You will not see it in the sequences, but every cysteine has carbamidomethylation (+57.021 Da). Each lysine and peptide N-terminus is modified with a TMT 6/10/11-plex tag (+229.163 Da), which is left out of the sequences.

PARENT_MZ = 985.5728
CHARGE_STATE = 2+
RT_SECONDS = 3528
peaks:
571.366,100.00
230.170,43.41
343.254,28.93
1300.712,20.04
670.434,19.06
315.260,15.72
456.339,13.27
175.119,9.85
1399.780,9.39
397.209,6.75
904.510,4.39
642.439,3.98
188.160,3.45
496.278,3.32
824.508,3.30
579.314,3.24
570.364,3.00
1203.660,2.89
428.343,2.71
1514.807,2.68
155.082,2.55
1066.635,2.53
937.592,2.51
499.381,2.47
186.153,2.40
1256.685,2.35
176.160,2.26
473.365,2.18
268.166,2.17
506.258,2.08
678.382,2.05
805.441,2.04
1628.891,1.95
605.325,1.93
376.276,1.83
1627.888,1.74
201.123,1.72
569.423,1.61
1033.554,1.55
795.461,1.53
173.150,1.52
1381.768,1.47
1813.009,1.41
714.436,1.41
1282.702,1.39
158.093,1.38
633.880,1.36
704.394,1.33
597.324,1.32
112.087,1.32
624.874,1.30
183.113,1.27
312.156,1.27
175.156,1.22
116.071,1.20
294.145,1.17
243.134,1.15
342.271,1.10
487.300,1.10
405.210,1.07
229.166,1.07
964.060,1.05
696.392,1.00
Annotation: 175.119: y1 +R | 405.210: y3 +TE | 506.258: y4 +T | 605.325: y5 +V | 704.394: y6 +V | 805.441: y7 +T | 904.510: y8 +V | 1033.554: y9 +E | 1203.660: y11 +GL | 1300.712: y12 +P | 1399.780: y13 +V | 1514.807: y14 +D | 1627.888: y15 +L | 343.254: b1 +L | 456.339: b2 +L | 571.366: b3 +D | 670.434: b4 +V | 824.508: b6 +PG | 937.592: b7 +L | 1066.635: b8 +E | 158.093: y1-NH3 | 1282.702: y12-H2O | 1381.768: y13-H2O | 315.260: a1 | 428.343: a2 | 642.439: a4 | 155.082: internal-PG | 183.113: internal-VT-H2O | 201.123: internal-VT | 243.134: internal-LE | 268.166: internal-PGL | 312.156: internal-DVP | 397.209: internal-PGLE | 496.278: internal-PGLEV | 597.324: internal-PGLEVT | 112.087: immonium R-NH3 | 230.170: intact tag | 1628.891: y15 isotope
Rank 1: LLDVPGLEVTVVTTER [firm, 99%]
Formula: C85[13C]4H153N20[15N]O28
Calculated monoisotopic mass: 1969.1298 Da
Precursor error: +0.6 ppm
Share of listed intensity explained: 88%
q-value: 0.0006
Source protein: Phosphopantothenoylcysteine decarboxylase (Ppcdc, Q8BZB2)
Location: 40-55

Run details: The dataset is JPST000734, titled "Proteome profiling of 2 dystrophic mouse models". Source species: Mus musculus. Conditions of this sample: strain: C57BL/6 background; material: tibialis anterior muscle; health: mixed: healthy and Duchenne muscular dystrophy models; multiplexed genotypes: wild type, mdx, mdx52 (3 mice each); fraction: IEF fraction 24. The proteins underwent trypsin digestion. Mass spectrometer Q Exactive, fragmentation HCD.